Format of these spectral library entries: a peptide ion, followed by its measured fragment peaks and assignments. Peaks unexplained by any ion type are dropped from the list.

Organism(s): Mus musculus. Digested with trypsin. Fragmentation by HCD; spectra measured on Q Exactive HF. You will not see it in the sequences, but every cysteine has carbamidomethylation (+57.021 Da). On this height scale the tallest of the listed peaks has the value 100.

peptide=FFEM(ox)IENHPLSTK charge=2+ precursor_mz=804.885
- 120.080 100 imm. F
- 129.102 34 y1-18
- 130.086 20 y1-17
- 147.112 33 y1
- 248.159 6 y2
- 259.074 5 int(EM(ox)-18)
- 267.148 64 a2
- 277.085 7 int(EM(ox))
- 277.118 7 int(FE)
- 295.142 32 b2
- 335.194 29 y3
- 424.184 15 b3
- 545.328 52 y5
- 571.223 5 b4
- 796.427 8 y7
- 925.465 16 y8
- 1038.551 14 y9
- 1121.587 8 y10-64
Conf.: very strong, 99%

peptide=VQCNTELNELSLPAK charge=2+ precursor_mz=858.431
- 129.102 58 y1-18
- 130.086 26 y1-17
- 147.112 47 y1
- 200.138 10 a2
- 201.122 10 y2-17
- 211.106 11 b2-17
- 218.149 11 y2
- 228.132 54 b2
- 315.202 100 y3
- 428.283 12 y4
- 515.318 23 y5
- 871.479 12 y8
- 984.549 10 y9
- 1328.683 11 y12
- 1488.727 19 y13
Conf.: very strong, 99%

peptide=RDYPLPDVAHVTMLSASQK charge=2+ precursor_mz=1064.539
- 129.103 14 y1-18
- 147.111 17 y1
- 216.097 15 int(SQ)
- 272.134 55 b2
- 362.201 48 y3
- 433.236 21 y4
- 435.192 14 b3
- 520.267 56 y5
- 582.784 12 b10(2+)
- 633.347 21 y6
- 645.327 25 b5
- 673.841 15 b12-18(2+)
- 682.855 12 b12(2+)
- 857.416 100 b7
- 865.438 47 y8
- 883.930 13 b16(2+)
- 956.461 16 b8
- 1027.517 50 b9
- 1101.551 16 y10
- 1263.634 29 b11
- 1271.658 21 y12
- 1483.735 20 y14
- 1495.732 17 b13
- 1608.833 13 b14
Conf.: very strong, 99%

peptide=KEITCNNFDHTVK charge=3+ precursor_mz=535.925
- 120.081 31 imm. F
- 129.102 100 y1-18
- 130.086 33 y1-17
- 133.042 15 imm. C(cam)
- 147.112 59 y1
- 240.134 10 b2-18
- 371.228 10 b3
- 484.285 11 y4
- 599.313 10 y5
- 632.308 5 b5
- 746.373 12 y6
Conf.: very strong, 99%

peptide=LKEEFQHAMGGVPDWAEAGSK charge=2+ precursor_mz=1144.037
- 120.080 8 imm. F
- 129.102 32 y1-18
- 147.113 8 y1
- 213.086 6 int(PD)
- 234.143 14 y2
- 291.165 33 y3
- 362.201 59 y4
- 399.164 6 int(PDW)
- 470.200 7 int(PDWA)
- 491.245 32 y5
- 562.280 29 y6
- 599.242 8 int(PDWAE)
- 670.283 8 int(PDWAEA)
- 748.356 45 y7
- 775.396 15 b6
- 884.465 13 a7
- 912.454 29 b7
- 942.430 7 y9-18
- 960.440 100 y9
- 983.482 33 b8
- 1114.528 24 b9
- 1116.519 7 y11
- 1173.559 37 y12
- 1228.580 8 b11
- 1299.638 15 a12
- 1304.594 29 y13
- 1327.644 64 b12
- 1375.625 29 y14
- 1512.684 26 y15
Conf.: very strong, 99%